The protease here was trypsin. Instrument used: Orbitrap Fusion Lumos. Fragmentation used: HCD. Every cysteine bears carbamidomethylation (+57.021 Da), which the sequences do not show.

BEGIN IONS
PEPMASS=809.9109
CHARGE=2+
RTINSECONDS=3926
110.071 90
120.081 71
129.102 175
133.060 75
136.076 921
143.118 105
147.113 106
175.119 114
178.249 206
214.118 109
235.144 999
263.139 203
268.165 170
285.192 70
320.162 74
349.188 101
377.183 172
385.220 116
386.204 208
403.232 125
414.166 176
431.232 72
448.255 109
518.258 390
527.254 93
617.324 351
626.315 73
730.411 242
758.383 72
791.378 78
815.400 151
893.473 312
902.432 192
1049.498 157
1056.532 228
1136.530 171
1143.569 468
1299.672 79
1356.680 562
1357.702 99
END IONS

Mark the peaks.
147.113,y1 +K
403.232,y3 +QQ
518.258,y4 +D
617.324,y5 +V
730.411,y6 +I
893.473,y7 +Y
1056.532,y8 +Y
1143.569,y9 +S
1299.672,y11 +GV
1356.680,y12 +G
263.139,b2 +YV
320.162,b3 +G
377.183,b4 +G
129.102,y1-H2O
385.220,y3-H2O
386.204,y3-NH3
235.144,a2
349.188,a4
214.118,VGG internal
414.166,SYY internal
527.254,SYYI internal
136.076,immonium Y

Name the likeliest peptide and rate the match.
YVGGVSYYIVDQQK
ID confidence: confident, 99%
Probable co-eluting peptide: GYNFSFSGPASQAER (2+), giving y1 175.119, y7 758.383, y8 815.400, y9 902.432, y10 1049.498, y11 1136.530